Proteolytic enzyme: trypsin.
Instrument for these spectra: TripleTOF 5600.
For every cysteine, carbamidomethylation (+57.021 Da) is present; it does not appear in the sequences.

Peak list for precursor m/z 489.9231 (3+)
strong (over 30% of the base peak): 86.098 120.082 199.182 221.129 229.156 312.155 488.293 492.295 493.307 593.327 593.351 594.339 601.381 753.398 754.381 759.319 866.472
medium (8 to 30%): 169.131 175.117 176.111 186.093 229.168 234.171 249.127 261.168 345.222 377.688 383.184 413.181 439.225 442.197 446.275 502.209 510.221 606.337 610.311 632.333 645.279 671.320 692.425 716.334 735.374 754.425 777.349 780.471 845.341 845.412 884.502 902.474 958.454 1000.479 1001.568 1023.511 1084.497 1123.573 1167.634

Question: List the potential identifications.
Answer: FTPVDESVTFIGR
ID confidence: 99%

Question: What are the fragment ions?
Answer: 221.129 [a2], 86.098 [Imm-L/I], 312.155 [int PVD], 593.351 [y5], 492.295 [y4], 120.082 [Imm-F], 345.222 [y3], 610.311 [y11++], 175.117 [y1], 249.127 [b2], 1023.511 [y9], 958.454 [b9-H2O]

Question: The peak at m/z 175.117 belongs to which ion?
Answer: The ion observed at m/z 175.117 is y1. It represents the last residue (R), charge 1+.

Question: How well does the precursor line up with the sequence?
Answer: The theoretical m/z is 489.9208, which gives an error of +4.7 ppm.

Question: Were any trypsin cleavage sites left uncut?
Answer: Zero.